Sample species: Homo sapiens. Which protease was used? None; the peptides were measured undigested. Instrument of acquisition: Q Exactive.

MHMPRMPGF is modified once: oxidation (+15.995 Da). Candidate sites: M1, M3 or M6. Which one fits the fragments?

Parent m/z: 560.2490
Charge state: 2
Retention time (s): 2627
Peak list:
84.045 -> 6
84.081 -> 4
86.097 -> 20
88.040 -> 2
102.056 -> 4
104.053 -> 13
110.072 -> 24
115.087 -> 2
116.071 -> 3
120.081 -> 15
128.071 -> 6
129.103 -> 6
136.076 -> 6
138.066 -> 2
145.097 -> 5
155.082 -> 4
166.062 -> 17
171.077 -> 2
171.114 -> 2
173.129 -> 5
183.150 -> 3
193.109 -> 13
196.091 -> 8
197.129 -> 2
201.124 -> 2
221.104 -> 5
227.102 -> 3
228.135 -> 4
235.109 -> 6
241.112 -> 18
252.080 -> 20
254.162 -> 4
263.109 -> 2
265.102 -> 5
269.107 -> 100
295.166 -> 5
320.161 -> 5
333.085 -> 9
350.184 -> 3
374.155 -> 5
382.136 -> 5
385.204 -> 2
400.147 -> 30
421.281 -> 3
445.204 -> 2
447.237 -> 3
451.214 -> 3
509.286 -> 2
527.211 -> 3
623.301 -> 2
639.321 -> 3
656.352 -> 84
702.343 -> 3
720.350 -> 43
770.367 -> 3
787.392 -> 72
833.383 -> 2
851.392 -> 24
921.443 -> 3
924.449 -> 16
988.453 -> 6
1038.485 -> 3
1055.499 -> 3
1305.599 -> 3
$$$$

Answer: M6 (MHMPRM[+15.9949]PGF). Putting the modification on M6 matches b3 at 400.147, y5 at 623.301 and y6 at 720.350; putting it on M3 does not. M6 accounts for b2 at 269.107, b3 at 400.147 and y6 at 720.350, which M1 cannot do.

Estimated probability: 99%
Peaks accounted for: {"269.11": "b2", "656.35": "y6-CH4SO", "787.39": "y7-CH4SO", "720.35": "y6", "400.15": "b3", "110.07": "imm(H)", "851.39": "y7", "241.11": "a2", "924.45": "y8-CH4SO", "120.08": "imm(F)", "104.05": "imm(M)", "988.45": "y8", "382.14": "b3-H2O", "320.16": "y3", "155.08": "int PG", "254.16": "int PR", "623.30": "y5", "385.20": "int MPR"}